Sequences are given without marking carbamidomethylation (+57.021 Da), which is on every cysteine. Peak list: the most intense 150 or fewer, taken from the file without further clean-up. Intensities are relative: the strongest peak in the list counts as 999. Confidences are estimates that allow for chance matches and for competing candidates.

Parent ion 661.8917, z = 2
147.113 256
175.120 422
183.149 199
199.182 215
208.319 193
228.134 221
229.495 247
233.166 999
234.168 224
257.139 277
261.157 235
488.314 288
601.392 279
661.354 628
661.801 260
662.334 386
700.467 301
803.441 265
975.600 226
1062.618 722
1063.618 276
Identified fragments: y1 at 147.113, y4 at 488.314, y5 at 601.392, y6 at 700.467, y8 at 975.600, y9 at 1062.618, b2 at 261.157, a2 at 233.166, int QV at 228.134, a2+i at 234.168, y9+i at 1063.618
Peptide: LFSFQVIDILK
Posterior probability: 99%
Formula: C65H103N13O16 | Precursor mass error: +3.2 ppm | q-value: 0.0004 | Precursor neutral mass: 1321.769 Da

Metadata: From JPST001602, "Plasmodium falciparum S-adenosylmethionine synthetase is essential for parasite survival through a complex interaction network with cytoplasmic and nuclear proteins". Sample details: organism: Plasmodium falciparum; strain: NF54; extract: streptavidin pull-down of biotinylated proteins; method: nanoLC-MS/MS Orbitrap Exploris 480 DDA positive mode. Digest: trypsin. Ion dissociation was performed by HCD.